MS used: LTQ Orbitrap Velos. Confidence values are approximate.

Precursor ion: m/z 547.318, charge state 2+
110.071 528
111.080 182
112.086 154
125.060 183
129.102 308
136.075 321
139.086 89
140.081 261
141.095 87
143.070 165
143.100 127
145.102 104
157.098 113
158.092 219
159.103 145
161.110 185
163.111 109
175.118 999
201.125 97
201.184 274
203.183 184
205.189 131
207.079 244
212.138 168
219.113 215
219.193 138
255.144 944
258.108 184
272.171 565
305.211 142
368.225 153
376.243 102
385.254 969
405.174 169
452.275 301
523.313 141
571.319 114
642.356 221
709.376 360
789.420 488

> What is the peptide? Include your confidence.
{"(+304.21)-FAADLPR": "firm"}

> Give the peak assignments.
y1 = 175.118, y2 = 272.171, y3 = 385.254, y5 = 571.319, y6 = 642.356, b1 = 452.275, b2 = 523.313, b4 = 709.376, y1-NH3 = 158.092, y2-NH3 = 255.144, y3-NH3 = 368.225, int. AAD = 258.108, imm R-NH3 = 112.086, tag ion = 305.211

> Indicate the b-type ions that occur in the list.
b1, b2 and b4.

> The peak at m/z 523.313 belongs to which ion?
m/z 523.313 is identified as b2, representing the first 2 residues (FA), charge 1+.

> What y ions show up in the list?
y1, y2, y3, y5 and y6.